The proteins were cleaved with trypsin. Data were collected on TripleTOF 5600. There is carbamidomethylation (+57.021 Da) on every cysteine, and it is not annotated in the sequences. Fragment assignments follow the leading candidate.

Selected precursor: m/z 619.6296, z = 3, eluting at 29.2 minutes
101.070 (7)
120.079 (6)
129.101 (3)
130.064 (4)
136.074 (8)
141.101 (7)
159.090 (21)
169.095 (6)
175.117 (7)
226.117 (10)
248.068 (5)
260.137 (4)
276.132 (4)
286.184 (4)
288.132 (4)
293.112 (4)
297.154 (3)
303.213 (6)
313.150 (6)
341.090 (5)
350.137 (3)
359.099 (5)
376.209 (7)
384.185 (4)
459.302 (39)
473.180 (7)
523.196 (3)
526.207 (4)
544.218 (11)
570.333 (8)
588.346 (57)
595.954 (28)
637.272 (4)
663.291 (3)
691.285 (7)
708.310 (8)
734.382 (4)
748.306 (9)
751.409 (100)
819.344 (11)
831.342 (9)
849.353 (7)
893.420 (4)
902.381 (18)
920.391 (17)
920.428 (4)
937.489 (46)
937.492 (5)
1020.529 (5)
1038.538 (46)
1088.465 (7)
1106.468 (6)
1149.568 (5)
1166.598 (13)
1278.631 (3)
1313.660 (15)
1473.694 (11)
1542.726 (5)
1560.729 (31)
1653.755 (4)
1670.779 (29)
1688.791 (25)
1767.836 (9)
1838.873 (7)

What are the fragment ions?
y1 (175.117), y2 (303.213), y4 (459.302), y5 (588.346), y6 (751.409), y6^2 (376.209), y7 (937.489), y8 (1038.538), y9 (1166.598), y10 (1313.660), y11 (1473.694), y12 (1560.729), y13 (1688.791), y14^2 (893.420), y14^3 (595.954), b2 (169.095), b3 (297.154), b4 (384.185), b5 (544.218), b6 (691.285), b7 (819.344), b8 (920.391), b9 (1106.468), y2-NH3 (286.184), y5-H2O (570.333), y6-NH3 (734.382), y8-H2O (1020.529), y9-NH3 (1149.568), y12-H2O (1542.726), y13-H2O (1670.779), y14-H2O (1767.836), b5-H2O (526.207), b8-H2O (902.381), b9-H2O (1088.465), a2 (141.101), a6 (663.291), int(PQ) (226.117), int(SC) (248.068), int(TW-CO) (260.137), int(FQ) (276.132), int(TW) (288.132), int(YE) (293.112), int(PQS) (313.150), int(YEG) (350.137), int(PQSC) (473.180), int(QSCF) (523.196), int(PQSCFQ) (748.306), imm. Q (101.070), imm. F (120.079), imm. Y (136.074), imm. W (159.090)

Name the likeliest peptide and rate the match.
{"APQSCFQTWYEGVKR": "99%"}